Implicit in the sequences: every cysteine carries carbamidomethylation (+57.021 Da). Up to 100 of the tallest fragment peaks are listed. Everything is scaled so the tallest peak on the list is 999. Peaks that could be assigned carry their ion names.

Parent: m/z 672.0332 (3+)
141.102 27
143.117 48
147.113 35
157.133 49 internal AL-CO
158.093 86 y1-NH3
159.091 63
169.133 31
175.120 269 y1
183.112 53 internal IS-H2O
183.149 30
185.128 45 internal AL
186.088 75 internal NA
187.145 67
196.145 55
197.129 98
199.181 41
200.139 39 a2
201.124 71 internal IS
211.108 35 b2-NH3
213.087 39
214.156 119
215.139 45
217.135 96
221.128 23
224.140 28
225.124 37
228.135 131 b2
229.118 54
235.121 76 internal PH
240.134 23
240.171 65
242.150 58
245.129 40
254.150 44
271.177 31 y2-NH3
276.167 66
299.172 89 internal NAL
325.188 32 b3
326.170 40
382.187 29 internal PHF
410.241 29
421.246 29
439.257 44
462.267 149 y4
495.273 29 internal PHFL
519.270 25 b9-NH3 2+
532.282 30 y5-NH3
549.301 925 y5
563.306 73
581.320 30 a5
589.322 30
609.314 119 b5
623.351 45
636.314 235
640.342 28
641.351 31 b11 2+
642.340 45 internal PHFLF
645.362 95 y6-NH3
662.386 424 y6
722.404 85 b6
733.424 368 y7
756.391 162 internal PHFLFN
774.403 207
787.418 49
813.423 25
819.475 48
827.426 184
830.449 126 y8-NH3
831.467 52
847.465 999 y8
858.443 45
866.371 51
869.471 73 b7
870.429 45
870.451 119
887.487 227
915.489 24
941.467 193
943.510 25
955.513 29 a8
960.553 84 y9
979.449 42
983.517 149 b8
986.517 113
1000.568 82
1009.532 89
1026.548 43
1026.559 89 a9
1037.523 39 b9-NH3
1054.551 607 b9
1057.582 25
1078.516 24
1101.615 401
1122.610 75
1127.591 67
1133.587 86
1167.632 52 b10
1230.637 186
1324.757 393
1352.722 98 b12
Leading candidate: INPHFLFNALNAISSSIR
Confidence: 0.99
Molecular formula: C92H144N26O25 | Cleavages seen: 13 of 17 | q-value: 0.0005 | Measured neutral mass: 2013.078 Da | Order not fixed by the main ion series: I1-N2, H4-F5, S15-I17

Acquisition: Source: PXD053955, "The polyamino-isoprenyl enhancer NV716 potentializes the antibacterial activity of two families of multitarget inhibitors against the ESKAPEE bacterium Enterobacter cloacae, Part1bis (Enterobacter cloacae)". Sample: Enterobacter cloacae. The sample was digested using trypsin. Measurements were performed with Q Exactive Plus as the instrument. Peaks come from MaxQuant's processed lists, in which most multiply charged fragments are given as 1+.